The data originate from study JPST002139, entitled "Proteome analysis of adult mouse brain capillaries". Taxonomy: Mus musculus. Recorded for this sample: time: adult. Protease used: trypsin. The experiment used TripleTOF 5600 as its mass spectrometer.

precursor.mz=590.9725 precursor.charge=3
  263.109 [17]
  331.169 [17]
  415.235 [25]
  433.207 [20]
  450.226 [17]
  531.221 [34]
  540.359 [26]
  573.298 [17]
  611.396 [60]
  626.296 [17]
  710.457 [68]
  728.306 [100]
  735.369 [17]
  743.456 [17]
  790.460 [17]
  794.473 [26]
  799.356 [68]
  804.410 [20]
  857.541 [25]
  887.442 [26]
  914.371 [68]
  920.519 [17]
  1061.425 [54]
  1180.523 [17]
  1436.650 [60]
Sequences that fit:
1) KQGLLAVFDAYDTSDK - high
Formula: C79H123N19O27
Monoisotopic mass: 1769.8836 Da
Bond coverage: 7 of 15
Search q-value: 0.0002
From protein: Laminin subunit alpha-1 (Lama1, P19137)
Organism: Mus musculus
Precursor neutral mass: 1769.896 Da
Residues the ladder does not order: K1-L5, Y11-D12, T13-K16
Peaks accounted for: {"y3-H2O": 331.169, "y4": 450.226, "y9++": 531.221, "b5": 540.359, "b6": 611.396, "b7": 710.457, "y6": 728.306, "y7": 799.356, "b8": 857.541, "y8": 914.371, "y9": 1061.425}